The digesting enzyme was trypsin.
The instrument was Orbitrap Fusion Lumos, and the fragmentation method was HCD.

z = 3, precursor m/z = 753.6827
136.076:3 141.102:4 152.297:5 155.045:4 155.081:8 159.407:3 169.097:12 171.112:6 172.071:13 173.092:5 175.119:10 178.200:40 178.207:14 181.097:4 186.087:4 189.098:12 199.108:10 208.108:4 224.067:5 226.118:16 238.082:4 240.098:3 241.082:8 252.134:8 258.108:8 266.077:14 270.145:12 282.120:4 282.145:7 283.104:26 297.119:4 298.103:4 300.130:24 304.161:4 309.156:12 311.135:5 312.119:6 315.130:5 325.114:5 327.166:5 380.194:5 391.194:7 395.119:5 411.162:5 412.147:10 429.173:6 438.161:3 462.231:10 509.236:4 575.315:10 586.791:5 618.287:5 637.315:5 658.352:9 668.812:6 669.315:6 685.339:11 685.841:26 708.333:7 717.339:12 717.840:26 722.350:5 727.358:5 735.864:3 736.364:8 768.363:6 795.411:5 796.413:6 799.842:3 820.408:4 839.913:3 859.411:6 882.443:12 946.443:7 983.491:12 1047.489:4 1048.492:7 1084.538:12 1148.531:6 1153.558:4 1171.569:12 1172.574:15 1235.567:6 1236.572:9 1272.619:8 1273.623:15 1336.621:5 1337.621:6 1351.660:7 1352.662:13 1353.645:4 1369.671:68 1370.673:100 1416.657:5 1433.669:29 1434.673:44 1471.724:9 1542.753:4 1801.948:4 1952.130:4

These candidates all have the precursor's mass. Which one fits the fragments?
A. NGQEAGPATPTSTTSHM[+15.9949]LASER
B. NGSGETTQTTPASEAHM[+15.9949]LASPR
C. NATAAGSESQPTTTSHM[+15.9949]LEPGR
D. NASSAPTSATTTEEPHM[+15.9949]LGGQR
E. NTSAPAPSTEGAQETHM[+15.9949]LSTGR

Result: A, NGQEAGPATPTSTTSHM[+15.9949]LASER.

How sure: 99%
Assigned peaks: y13-CH4SO M+1 1370.673, y13-CH4SO 1369.671, y13 M+1 1434.673, y13 1433.669, b3-NH3 283.104, b3 300.130, internal AGP 226.118, y11-CH4SO M+1 1172.574, b2 172.071, internal PAT 270.145, y13^2 717.339, y9-CH4SO 983.491, y11-CH4SO 1171.569, y8-CH4SO 882.443, y10-CH4SO 1084.538, y13-CH4SO^2 685.339, b4-NH3 412.147, y1 175.119, y4 462.231, y5 575.315, y11 M+1 1236.572, y6-CH4SO 658.352, y12-CH4SO 1272.619, internal EAG 258.108, internal PAT-H2O 252.134, y8 946.443, y3 391.194, y13-H2O^2 708.333, b4 429.173, y10 1148.531, y11 1235.567, y7 859.411, y12 M+1 1337.621, y12^2 M+1 669.315, y12^2 668.812, b4-H2O 411.162, internal GPAT 327.166, y11^2 618.287, internal GQE 315.130, y6 722.350, y7-CH4SO 795.411, y12 1336.621, b3-H2O 282.120, b2-NH3 155.045, internal GQE-H2O 297.119, y2 304.161, y9 1047.489, internal EAG-H2O 240.098